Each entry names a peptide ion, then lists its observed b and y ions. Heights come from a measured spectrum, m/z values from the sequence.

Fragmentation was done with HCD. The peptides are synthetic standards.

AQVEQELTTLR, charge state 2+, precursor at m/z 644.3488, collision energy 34
175.12 247 "y1"; 200.10 930 "b2"; 288.20 306 "y2"; 299.17 138 "b3";
389.25 93 "y3"; 428.21 42 "b4"; 430.75 12 "y7²⁺"; 490.30 199 "y4";
544.80 7 "y9²⁺"; 556.27 15 "b5"; 603.38 241 "y5"; 685.32 10 "b6";
732.43 289 "y6"; 860.48 516 "y7"; 989.53 823 "y8"; 1000.49 8 "b9";
1088.59 999 "y9"

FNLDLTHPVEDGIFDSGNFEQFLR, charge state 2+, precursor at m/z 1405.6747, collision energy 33
175.12 294 "y1"; 262.12 516 "b2"; 288.20 87 "y2"; 375.20 138 "b3";
435.27 85 "y3"; 490.23 410 "b4"; 563.33 259 "y4"; 603.31 112 "b5";
692.37 68 "y5"; 704.36 221 "b6"; 839.44 77 "y6"; 841.42 421 "b7";
938.47 65 "b8"; 953.48 32 "y7"; 985.47 56 "y17²⁺"; 986.46 32 "b18²⁺";
1010.51 115 "y8"; 1037.54 87 "b9"; 1054.00 51 "y18²⁺"; 1097.54 999 "y9";
1161.06 23 "y20²⁺"; 1166.58 69 "b10"; 1212.56 173 "y10"; 1218.58 19 "y21²⁺";
1281.61 144 "b11"; 1338.63 85 "b12"; 1359.63 200 "y11"; 1451.72 43 "b13";
1472.72 45 "y12"; 1529.74 522 "y13"; 1598.78 27 "b14"; 1644.77 114 "y14";
1713.81 45 "b15"; 1773.81 104 "y15"; 1872.88 49 "y16"; 1969.93 418 "y17";
1971.91 634 "b18"

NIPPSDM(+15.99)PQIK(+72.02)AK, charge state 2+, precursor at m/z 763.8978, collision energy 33
147.11 149 "y1"; 218.15 91 "y2"; 228.13 74 "b2"; 325.19 26 "b3";
418.27 72 "y3"; 531.35 35 "y4"; 601.81 140 "y10²⁺"; 650.33 999 "y11²⁺";
756.46 107 "y6"; 903.50 56 "y7"; 1018.52 72 "y8"; 1105.56 46 "y9";
1202.61 107 "y10"; 1299.66 119 "y11"

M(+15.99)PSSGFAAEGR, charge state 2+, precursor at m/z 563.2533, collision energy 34
175.12 175 "y1"; 232.14 441 "y2"; 245.10 445 "b2"; 252.13 28 "y5²⁺";
325.67 35 "y6²⁺"; 332.13 80 "b3"; 361.18 175 "y3"; 419.16 28 "b4";
432.22 414 "y4"; 489.74 280 "y10²⁺"; 503.26 669 "y5"; 650.33 299 "y6";
707.35 634 "y7"; 794.38 852 "y8"; 881.41 999 "y9"; 978.46 588 "y10"

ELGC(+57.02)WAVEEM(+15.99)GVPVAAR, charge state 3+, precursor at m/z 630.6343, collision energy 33
175.12 703 "y1"; 243.13 999 "b2"; 300.16 145 "b3"; 416.26 83 "y4"

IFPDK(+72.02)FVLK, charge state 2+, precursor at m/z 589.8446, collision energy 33
147.11 274 "y1"; 260.20 141 "y2"; 261.16 253 "b2"; 459.77 935 "y7²⁺";
506.33 108 "y4"; 533.30 46 "y8²⁺"; 706.45 235 "y5"; 821.48 259 "y6";
918.53 999 "y7"

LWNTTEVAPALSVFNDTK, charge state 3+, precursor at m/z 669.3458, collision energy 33
147.11 274 "y1"; 248.16 373 "y2"; 300.17 238 "b2"; 363.19 131 "y3";
414.21 89 "b3"; 477.23 182 "y4"; 546.29 374 "y10²⁺"; 624.30 921 "y5";
723.37 484 "y6"; 745.35 188 "b6"; 810.40 999 "y7"; 844.42 242 "b7";
915.46 223 "b8"; 923.48 551 "y8"; 994.52 245 "y9"; 1091.57 812 "y10";
1162.61 162 "y11"

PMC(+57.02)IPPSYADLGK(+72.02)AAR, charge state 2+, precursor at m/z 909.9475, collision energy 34
175.12 109 "y1"; 229.10 141 "b2"; 246.16 19 "y2"; 317.19 16 "y3";
517.31 9 "y4"; 574.33 44 "y5"; 610.82 49 "y11²⁺"; 659.34 244 "y12²⁺";
687.41 268 "y6"; 802.44 63 "y7"; 873.48 63 "y8"; 1036.54 56 "y9";
1123.57 114 "y10"; 1220.63 234 "y11"; 1245.56 60 "b11"; 1317.68 999 "y12";
1430.76 56 "y13"

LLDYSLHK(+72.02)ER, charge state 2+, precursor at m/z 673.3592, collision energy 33
175.12 418 "y1"; 227.18 237 "b2"; 304.16 220 "y2"; 342.20 316 "b3";
377.71 53 "y5²⁺"; 421.23 69 "y6²⁺"; 421.72 24 "b7²⁺"; 502.76 283 "y7²⁺";
504.28 319 "y3"; 560.28 373 "y8²⁺"; 592.30 23 "b5"; 616.82 184 "y9²⁺";
641.34 613 "y4"; 754.42 310 "y5"; 841.45 609 "y6"; 842.44 202 "b7";
1004.52 389 "y7"; 1119.54 999 "y8"; 1232.63 132 "y9"

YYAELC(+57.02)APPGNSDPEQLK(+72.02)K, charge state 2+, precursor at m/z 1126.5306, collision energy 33
147.11 67 "y1"; 327.13 215 "b2"; 347.23 155 "y2"; 398.17 206 "b3";
460.31 74 "y3"; 527.21 141 "b4"; 588.37 36 "y4"; 640.30 37 "b5";
691.35 263 "y12²⁺"; 814.47 740 "y6"; 929.49 43 "y7"; 1016.53 46 "y8";
1187.59 112 "y10"; 1284.64 238 "y11"; 1381.70 999 "y12"; 1452.73 100 "y13"

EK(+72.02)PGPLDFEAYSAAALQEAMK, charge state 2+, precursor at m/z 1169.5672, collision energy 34
147.11 999 "y1"; 330.17 369 "b2"; 349.19 362 "y3"; 478.23 488 "y4";
606.29 484 "y5"; 719.38 477 "y6"; 790.41 521 "y7"; 861.45 391 "y8";
932.49 346 "y9"; 1004.99 759 "y19²⁺"; 1019.52 841 "y10"; 1182.58 806 "y11";
1253.62 928 "y12"; 1382.66 496 "y13"; 1529.73 727 "y14"

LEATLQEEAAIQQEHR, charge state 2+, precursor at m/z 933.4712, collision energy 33
175.12 419 "y1"; 243.13 544 "b2"; 312.18 311 "y2"; 314.17 285 "b3";
415.22 210 "b4"; 441.22 141 "y3"; 528.30 62 "b5"; 569.28 202 "y4";
656.36 51 "b6"; 697.34 485 "y5"; 726.37 63 "y12²⁺"; 776.89 71 "y13²⁺";
810.42 404 "y6"; 881.46 528 "y7"; 952.50 697 "y8"; 1081.54 601 "y9";
1210.58 999 "y10"; 1338.64 930 "y11"; 1451.72 308 "y12"; 1552.77 66 "y13";
1623.81 79 "y14"

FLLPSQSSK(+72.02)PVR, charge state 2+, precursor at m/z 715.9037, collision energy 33
175.12 98 "y1"; 261.16 454 "b2"; 371.24 108 "y3"; 374.24 21 "b3";
437.24 19 "y7²⁺"; 529.29 308 "y9²⁺"; 571.36 32 "y4"; 585.83 85 "y10²⁺";
658.39 64 "y5"; 745.42 177 "y6"; 873.48 113 "y7"; 960.51 268 "y8";
1057.56 999 "y9"; 1170.65 121 "y10"

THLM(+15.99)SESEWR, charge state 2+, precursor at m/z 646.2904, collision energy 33
175.12 135 "y1"; 239.11 999 "b2"; 352.20 342 "b3"; 361.20 288 "y2";
470.70 4 "y7²⁺"; 490.24 15 "y3"; 499.23 43 "b4"; 527.24 7 "y8²⁺";
577.27 113 "y4"; 586.27 11 "b5"; 595.77 217 "y9²⁺"; 706.32 61 "y5";
715.31 16 "b6"; 793.35 282 "y6"; 802.34 13 "b7"; 931.38 30 "b8";
940.38 267 "y7"; 1053.47 420 "y8"; 1117.46 5 "b9"